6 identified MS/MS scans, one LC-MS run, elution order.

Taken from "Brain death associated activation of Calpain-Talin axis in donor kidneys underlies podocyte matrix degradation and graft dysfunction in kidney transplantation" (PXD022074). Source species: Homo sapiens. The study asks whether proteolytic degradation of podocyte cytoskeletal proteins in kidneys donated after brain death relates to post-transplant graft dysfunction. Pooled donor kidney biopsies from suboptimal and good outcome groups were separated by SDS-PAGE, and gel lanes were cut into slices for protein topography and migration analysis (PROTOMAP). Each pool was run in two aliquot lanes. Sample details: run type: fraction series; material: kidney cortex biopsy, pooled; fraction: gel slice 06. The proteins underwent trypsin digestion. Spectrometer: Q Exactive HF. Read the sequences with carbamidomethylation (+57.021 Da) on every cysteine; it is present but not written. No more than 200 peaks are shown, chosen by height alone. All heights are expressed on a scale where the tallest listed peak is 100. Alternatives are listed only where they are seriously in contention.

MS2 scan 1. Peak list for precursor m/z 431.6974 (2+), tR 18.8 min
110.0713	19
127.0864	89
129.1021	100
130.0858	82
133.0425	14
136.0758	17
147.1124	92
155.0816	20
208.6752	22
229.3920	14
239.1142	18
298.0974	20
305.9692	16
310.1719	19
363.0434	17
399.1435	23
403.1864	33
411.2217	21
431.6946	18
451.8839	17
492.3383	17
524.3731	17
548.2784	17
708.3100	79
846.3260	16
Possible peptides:
- GPCHTYK	firm, 99%
Formula: C37H55N11O11S
Precursor neutral mass: 861.380 Da
Residues the ladder does not order: none
Peak identities: 110.0713: Imm-H, 127.0864: a2+, 129.1021: y1-H2O+, 130.0858: y1-NH3+, 133.0425: Imm-C(cam), 136.0758: Imm-Y, 147.1124: y1+, 155.0816: b2+, 239.1142: internal-HT, 298.0974: internal-CH, 310.1719: y2+, 399.1435: internal-CHT, 403.1864: y6++, 411.2217: y3+, 431.6946: parent++, 548.2784: y4+, 708.3100: y5+

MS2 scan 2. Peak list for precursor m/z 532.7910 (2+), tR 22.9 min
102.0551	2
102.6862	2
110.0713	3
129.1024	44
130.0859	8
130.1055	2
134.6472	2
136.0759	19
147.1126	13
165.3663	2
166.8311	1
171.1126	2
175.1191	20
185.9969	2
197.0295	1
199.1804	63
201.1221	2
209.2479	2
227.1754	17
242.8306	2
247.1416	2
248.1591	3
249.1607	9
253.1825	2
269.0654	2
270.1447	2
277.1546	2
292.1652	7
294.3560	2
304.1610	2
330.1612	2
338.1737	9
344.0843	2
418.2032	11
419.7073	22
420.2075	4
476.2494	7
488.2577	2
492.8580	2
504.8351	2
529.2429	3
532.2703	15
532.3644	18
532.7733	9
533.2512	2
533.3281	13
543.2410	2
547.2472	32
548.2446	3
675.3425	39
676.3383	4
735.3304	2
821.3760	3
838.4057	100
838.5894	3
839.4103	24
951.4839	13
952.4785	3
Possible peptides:
- IIYKENER	firm, 99%
Formula: C47H77N13O15
Precursor neutral mass: 1063.567 Da
Residues the ladder does not order: none
Peak identities: 102.0551: Imm-E, 136.0759: Imm-Y, 175.1191: y1+, 199.1804: a2+, 227.1754: b2+, 249.1607: internal-IY-CO, 277.1546: internal-IY, 292.1652: internal-YK, 304.1610: y2+, 338.1737: y5++, 418.2032: y3+, 419.7073: y6++, 420.2075: y6++ iso1, 476.2494: y7++, 529.2429: y4-H2O+, 547.2472: y4+, 675.3425: y5+, 821.3760: y6-NH3+, 838.4057: y6+, 839.4103: y6+ iso1, 951.4839: y7+

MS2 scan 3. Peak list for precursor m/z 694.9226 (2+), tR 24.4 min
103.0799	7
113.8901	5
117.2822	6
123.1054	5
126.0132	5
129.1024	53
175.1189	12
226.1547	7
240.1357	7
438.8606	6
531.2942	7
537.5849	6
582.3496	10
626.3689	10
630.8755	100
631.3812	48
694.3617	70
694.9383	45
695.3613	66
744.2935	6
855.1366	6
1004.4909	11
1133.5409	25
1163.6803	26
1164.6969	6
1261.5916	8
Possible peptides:
- KPPLAQKPSVAPR	good, 90%
Formula: C63H109N19O16
Precursor neutral mass: 1387.831 Da
Residues the ladder does not order: P3-K7, P8-P12
Peak identities: 175.1189: y1+, 226.1547: b2+, 582.3496: y11++, 626.3689: y6+, 630.8755: y12++, 631.3812: y12++ iso1, 1163.6803: y11+

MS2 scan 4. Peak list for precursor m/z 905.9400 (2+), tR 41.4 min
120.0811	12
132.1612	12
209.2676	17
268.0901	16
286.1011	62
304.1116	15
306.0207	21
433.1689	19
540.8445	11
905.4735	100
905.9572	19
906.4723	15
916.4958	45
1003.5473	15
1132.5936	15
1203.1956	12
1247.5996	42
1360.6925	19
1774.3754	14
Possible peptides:
- DSTFLDESPSESAGLKK	good, 90%
Formula: C77H123N19O31
Precursor neutral mass: 1809.865 Da
Residues the ladder does not order: D1-T3, P9-K17
Peak identities: 120.0811: Imm-F, 286.1011: b3-H2O+, 304.1116: b3+, 433.1689: b4-H2O+, 916.4958: y9+, 1003.5473: y10+, 1132.5936: y11+, 1247.5996: y12+, 1360.6925: y13+

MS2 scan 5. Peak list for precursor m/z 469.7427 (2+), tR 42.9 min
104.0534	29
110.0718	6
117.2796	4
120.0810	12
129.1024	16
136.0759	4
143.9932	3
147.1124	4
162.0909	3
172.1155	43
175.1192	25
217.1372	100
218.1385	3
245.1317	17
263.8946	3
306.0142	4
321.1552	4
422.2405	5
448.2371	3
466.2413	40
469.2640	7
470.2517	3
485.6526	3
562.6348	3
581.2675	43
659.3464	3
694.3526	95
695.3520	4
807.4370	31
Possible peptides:
- MLLDQYR	firm, 99%
Formula: C41H67N11O12S
Precursor neutral mass: 937.471 Da
Residues the ladder does not order: Q5-Y6
Peak identities: 104.0534: Imm-M, 136.0759: Imm-Y, 175.1192: y1+, 217.1372: a2+, 218.1385: a2+ iso1, 245.1317: b2+, 321.1552: y2-NH3+, 466.2413: y3+, 581.2675: y4+, 694.3526: y5+, 695.3520: y5+ iso1, 807.4370: y6+

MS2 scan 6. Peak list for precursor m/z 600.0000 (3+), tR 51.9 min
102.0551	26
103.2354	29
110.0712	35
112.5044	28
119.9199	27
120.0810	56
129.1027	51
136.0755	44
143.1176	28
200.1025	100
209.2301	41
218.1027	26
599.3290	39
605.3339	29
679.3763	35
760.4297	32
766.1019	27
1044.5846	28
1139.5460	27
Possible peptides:
- AAGLQAEIGQVKQELSR	good, 90%
Formula: C76H132N24O26
Precursor neutral mass: 1796.978 Da
Residues the ladder does not order: A1-G3, L4-Q5, A6-I8, G9-V11, K12-R17
Peak identities: 102.0551: Imm-E, 200.1025: b3+, 679.3763: y12++, 760.4297: y6+, 1044.5846: y9+